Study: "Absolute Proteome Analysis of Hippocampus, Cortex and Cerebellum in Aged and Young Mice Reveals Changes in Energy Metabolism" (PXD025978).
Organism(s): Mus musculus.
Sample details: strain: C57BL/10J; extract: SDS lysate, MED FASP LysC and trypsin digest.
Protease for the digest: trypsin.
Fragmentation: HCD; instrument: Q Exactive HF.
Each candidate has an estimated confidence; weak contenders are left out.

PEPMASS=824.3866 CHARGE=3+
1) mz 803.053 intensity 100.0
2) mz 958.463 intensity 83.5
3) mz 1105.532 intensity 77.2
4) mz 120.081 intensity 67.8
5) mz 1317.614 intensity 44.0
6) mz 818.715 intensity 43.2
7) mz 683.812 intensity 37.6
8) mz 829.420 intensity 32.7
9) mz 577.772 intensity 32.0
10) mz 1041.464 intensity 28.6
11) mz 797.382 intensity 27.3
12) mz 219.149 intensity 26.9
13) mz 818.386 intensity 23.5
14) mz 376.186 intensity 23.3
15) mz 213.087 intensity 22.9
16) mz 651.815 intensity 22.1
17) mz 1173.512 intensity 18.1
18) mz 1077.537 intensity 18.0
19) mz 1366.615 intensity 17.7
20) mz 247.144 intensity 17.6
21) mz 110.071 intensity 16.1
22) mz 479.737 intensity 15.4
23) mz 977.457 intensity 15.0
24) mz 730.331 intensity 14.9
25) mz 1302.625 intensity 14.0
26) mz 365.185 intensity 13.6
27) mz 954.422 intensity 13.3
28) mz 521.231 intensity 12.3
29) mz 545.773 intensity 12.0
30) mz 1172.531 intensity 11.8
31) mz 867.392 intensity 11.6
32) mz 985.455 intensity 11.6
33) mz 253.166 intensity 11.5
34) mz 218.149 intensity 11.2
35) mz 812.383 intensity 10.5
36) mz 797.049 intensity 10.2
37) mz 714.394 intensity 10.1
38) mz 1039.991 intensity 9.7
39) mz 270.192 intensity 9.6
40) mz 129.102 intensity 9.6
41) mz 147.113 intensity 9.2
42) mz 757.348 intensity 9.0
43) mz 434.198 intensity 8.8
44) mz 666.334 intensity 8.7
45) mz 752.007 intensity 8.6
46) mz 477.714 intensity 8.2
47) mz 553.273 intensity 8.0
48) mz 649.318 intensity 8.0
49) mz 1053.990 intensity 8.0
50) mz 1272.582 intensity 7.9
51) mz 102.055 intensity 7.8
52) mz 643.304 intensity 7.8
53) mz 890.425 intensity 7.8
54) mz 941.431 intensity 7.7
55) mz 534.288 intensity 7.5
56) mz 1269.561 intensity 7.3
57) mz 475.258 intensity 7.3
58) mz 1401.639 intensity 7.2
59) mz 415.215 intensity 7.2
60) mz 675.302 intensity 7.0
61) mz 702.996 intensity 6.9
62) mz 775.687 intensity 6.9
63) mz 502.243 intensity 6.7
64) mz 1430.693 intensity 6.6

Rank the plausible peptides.
LRFPAEDEFPDLSSHNNHM[Oxidation]AK (prob. 0.99)

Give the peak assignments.
y1 at 147.11, y2 at 218.15, y3 at 365.19, y4 at 502.24, y6 at 730.33, y7 at 867.39, y7²⁺ at 434.20, y8 at 954.42, y8²⁺ at 477.71, y9²⁺ at 521.23, y10²⁺ at 577.77, y11 at 1269.56, y12 at 1366.62, y12²⁺ at 683.81, y13²⁺ at 757.35, b2 at 270.19, b6 at 714.39, b7 at 829.42, b7²⁺ at 415.22, b8 at 958.46, b8²⁺ at 479.74, b9 at 1105.53, b9²⁺ at 553.27, b11 at 1317.61, b12 at 1430.69, b17²⁺ at 985.46, b18²⁺ at 1053.99, y1-H2O at 129.10, y6-CH4SO at 666.33, y8-CH4SO at 890.43, y9-CH4SO at 977.46, y10-CH4SO²⁺ at 545.77, y12-CH4SO at 1302.63, y12-CH4SO²⁺ at 651.82, y12-NH3²⁺ at 675.30, b2-NH3 at 253.17, b8-NH3 at 941.43, a9 at 1077.54, precursor-CH4SO³⁺ at 803.05, precursor-H2O³⁺ at 818.39, precursor-NH3³⁺ at 818.72, internal-PD at 213.09, imm E at 102.06, imm H at 110.07, imm F at 120.08
Probable co-eluting peptide: FVEVMTEYNATQSK (2+), giving b2 at 247.14, b3 at 376.19, b4 at 475.26, y5 at 534.29, y10 at 1172.53